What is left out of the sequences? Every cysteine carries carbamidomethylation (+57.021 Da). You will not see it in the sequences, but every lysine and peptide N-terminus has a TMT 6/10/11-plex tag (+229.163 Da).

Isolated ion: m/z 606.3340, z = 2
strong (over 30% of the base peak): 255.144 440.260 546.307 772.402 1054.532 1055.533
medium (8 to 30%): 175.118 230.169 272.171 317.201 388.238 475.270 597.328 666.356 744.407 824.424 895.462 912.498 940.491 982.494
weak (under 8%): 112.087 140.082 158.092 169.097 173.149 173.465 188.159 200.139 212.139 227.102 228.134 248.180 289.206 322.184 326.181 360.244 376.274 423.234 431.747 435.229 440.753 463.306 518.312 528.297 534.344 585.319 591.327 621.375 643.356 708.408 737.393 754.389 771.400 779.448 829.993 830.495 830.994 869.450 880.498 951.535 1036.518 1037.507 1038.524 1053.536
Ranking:
  SASAPEPAPR	99%
Chemical formula: C49[13C]4H87N14[15N]O17; Calculated monoisotopic mass: 1210.6509 Da; Precursor mass error: +2.1 ppm; Share of listed intensity explained: 71%; Cleavages seen: 9 of 9; Source protein: Coatomer subunit delta (CTHT_0026330, G0S6I4); Protein positions: 257-266; Taxon: Chaetomium thermophilum; Neutral mass: 1210.653 Da; Cleavage: one end was not made by the enzyme; Order not shown by the fragments: none
Peaks accounted for: 112.087 -> imm(R-NH3), 158.092 -> y1-NH3, 169.097 -> AP internal, 175.118 -> y1, 227.102 -> PE internal, 230.169 -> intact tag, 255.144 -> y2-NH3, 272.171 -> y2, 289.206 -> a1, 317.201 -> b1, 326.181 -> y3-NH3, 360.244 -> a2, 388.238 -> b2, 423.234 -> y4-NH3, 440.260 -> y4, 475.270 -> b3, 518.312 -> a4, 528.297 -> b4-H2O, 546.307 -> b4, 597.328 -> prec-H2O 2+, 643.356 -> b5, 666.356 -> y6, 737.393 -> y7, 744.407 -> a6, 754.389 -> b6-H2O, 772.402 -> b6, 824.424 -> y8, 869.450 -> b7, 895.462 -> y9, 912.498 -> a8, 940.491 -> b8

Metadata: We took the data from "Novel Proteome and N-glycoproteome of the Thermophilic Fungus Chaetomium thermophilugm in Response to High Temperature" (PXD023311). The biological source of the sample is Thermochaetoides thermophila. Protein digestion was performed with trypsin. Setup: Q Exactive Plus, HCD.